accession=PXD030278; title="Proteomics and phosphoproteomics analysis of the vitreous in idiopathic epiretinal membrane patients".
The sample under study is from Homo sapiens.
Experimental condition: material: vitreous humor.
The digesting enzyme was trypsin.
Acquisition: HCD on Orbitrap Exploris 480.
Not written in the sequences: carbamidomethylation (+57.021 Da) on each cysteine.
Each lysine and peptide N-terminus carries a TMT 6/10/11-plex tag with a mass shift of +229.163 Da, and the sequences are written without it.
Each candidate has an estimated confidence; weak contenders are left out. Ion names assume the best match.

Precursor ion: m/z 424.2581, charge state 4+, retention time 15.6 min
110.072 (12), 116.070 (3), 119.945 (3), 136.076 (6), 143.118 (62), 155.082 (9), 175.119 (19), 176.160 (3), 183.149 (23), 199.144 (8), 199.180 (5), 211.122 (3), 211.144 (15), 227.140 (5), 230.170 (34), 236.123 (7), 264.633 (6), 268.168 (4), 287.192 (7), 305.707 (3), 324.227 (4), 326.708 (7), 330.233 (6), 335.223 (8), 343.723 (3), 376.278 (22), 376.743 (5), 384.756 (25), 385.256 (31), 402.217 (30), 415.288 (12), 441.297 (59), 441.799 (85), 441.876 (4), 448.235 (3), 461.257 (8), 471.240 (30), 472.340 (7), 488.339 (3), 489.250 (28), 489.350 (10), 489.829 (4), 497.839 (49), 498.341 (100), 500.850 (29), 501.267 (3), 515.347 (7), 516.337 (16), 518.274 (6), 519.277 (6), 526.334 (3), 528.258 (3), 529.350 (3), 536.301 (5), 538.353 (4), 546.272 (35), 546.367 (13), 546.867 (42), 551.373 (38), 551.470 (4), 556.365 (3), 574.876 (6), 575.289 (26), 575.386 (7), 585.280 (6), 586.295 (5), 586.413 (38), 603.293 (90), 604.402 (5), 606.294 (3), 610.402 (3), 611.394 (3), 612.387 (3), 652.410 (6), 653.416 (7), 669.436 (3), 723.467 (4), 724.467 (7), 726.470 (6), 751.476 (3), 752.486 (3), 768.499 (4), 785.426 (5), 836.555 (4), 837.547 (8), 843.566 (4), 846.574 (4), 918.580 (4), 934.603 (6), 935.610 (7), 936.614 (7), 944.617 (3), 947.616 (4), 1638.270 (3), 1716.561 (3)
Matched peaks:
  175.12 y1
  669.44 y3
  335.22 y3 2+
  768.50 y4
  384.76 y4 2+
  441.30 y5 2+
  497.84 y6 2+
  546.37 y7 2+
  574.88 y8 2+
  287.19 b1
  402.22 b2
  489.25 b3
  546.27 b4
  603.29 b5
  515.35 y2-NH3
  652.41 y3-NH3
  326.71 y3-NH3 2+
  751.48 y4-NH3
  471.24 b3-H2O
  528.26 b4-H2O
  585.28 b5-H2O
  461.26 a3
  518.27 a4
  268.17 GPL internal
  324.23 PLI internal
  110.07 Imm-H
  230.17 whole tag
Rank 1: GDSGGPLIVHKR, 0.99
PTMs: only the fixed ones | Molecular formula: C69[13C]8H130N20[15N]2O20 | Error: -0.5 ppm | Protein's organism: Homo sapiens | Measured neutral mass: 1693.003 Da